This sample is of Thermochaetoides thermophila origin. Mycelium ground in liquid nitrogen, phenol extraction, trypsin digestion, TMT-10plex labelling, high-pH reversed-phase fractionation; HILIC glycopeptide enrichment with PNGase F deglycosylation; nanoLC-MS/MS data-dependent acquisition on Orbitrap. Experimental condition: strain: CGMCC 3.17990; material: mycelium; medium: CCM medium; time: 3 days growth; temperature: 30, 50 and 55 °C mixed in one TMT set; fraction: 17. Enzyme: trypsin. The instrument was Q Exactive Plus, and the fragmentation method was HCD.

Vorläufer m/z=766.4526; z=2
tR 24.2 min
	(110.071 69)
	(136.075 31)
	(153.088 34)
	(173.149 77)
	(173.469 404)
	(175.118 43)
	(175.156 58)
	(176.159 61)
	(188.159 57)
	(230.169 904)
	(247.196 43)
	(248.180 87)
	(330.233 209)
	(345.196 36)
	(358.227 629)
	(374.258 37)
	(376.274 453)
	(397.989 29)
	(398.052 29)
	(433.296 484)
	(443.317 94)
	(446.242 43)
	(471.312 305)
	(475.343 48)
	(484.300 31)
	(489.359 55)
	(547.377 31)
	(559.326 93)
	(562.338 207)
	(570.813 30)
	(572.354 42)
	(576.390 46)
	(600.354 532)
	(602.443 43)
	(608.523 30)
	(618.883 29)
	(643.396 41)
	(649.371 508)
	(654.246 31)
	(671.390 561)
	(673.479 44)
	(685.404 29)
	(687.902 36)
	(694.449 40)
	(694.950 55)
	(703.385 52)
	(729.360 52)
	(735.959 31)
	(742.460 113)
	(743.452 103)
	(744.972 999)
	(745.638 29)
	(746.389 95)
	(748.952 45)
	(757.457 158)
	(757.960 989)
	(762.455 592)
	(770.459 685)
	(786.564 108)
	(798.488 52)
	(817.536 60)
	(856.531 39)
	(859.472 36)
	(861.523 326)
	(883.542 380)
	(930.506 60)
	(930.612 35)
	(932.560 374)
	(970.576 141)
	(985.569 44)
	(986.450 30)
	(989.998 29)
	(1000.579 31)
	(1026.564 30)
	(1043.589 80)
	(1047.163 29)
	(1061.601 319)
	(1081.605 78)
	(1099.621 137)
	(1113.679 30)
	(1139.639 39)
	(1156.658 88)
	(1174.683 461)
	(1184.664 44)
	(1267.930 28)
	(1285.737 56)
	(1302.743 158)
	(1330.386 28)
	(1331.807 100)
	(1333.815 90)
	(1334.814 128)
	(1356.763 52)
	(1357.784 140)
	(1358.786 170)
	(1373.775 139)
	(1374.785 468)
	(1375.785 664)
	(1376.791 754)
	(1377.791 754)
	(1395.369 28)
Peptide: [TMT6plex]-QLEAVLSEGK[TMT6plex]
Est. probability: 90%
PTMs: a TMT 6/10/11-plex tag on the N-terminus and a TMT 6/10/11-plex tag on K10 | Molecular formula: C62[13C]8H120N14[15N]2O21 | Mass error: -7.6 ppm | Intensity explained: 50% | Backbone bonds with an ion: 9 of 9 | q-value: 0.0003 | Source protein: RNB domain-containing protein (CTHT_0027950, G0S7F4) | Protein's organism: Chaetomium thermophilum | Observed mass: 1530.891 Da | Order taken from the database: none
Peak annotations:
ion	m/z
whole tag	230.17
a1	330.23
b1	358.23
y1	376.27
y2	433.30
a2	443.32
b2	471.31
y3	562.34
a3	572.35
b3	600.35
a4	643.40
y4	649.37
b4	671.39
a5	742.46
prec-H2O++	757.46
y5	762.46
b5	770.46
y6	861.52
b6	883.54
y7	932.56
b7	970.58
y8-H2O	1043.59
y8	1061.60
b8-H2O	1081.61
b8	1099.62
y9	1174.68